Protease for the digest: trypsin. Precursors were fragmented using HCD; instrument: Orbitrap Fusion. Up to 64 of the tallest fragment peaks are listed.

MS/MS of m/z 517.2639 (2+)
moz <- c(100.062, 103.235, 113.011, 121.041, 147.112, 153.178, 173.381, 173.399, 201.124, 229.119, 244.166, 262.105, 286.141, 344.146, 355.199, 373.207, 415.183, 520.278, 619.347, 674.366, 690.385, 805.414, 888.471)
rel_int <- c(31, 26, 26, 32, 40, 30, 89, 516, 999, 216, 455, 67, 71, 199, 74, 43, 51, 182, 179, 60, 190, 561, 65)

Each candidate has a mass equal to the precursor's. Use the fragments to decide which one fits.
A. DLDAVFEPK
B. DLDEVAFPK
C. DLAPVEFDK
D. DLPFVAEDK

Candidate A.

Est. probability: 99%
Fragment annotation: a2 201.124; y7 805.414; y2 244.166; b2 229.119; b3 344.146; y6 690.385; y4 520.278; y5 619.347; y3-H2O 355.199; int DAV 286.141; b4 415.183; y3 373.207; y1 147.112